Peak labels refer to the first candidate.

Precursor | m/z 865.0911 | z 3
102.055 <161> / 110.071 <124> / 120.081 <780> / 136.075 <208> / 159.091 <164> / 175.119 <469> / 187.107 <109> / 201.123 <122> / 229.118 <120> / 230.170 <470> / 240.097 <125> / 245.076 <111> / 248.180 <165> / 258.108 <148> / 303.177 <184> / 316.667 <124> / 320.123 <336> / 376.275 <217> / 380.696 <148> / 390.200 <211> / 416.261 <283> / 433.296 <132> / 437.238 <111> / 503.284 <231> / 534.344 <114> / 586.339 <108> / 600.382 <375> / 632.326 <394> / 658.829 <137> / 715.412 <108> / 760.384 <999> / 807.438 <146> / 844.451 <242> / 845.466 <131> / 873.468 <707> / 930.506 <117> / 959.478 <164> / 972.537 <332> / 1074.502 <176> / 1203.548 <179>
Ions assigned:
ion	m/z
y1	175.119
y2	303.177
y3	416.261
y5	600.382
y6	715.412
y7	844.451
y8	959.478
y9	1074.502
y10	1203.548
b1	390.200
b2	503.284
b3	632.326
b4	760.384
b5	873.468
b6	972.537
int VE-CO	201.123
int VE	229.118
int EQ-H2O	240.097
int ED	245.076
int EQ	258.108
int FGD	320.123
E immonium	102.055
F immonium	120.081
whole tag	230.170
Top hit: [TMT6plex]-C[Carbamidomethyl]LEQLVFGDVEDDEDALLQR (prob. 99%)
Modified residues: a TMT 6/10/11-plex tag on the N-terminus and carbamidomethylation on C1; Chemical formula: C108[13C]4H178N27[15N]O40S; Calculated mass: 2592.2580 Da; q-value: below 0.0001; Protein: U3 small nucleolar RNA-associated protein 18 homolog (Utp18, Q5SSI6); Taxon: Mus musculus; Order not shown by the fragments: F7-V10, A16-L17

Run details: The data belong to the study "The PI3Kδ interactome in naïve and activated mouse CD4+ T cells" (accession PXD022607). Organism of origin: Mus musculus. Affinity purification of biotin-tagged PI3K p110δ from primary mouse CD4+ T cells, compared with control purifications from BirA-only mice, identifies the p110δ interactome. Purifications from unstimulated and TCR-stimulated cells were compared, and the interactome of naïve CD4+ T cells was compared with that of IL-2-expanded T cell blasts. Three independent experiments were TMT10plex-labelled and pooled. Sample conditions: material: CD4+ T cell blasts; extract: streptavidin affinity purification; mixed: p110δ-AviTag vs control pull-down, unstimulated vs TCR-stimulated. Proteolysis: trypsin. Instrument: Q Exactive Plus; fragmentation: HCD.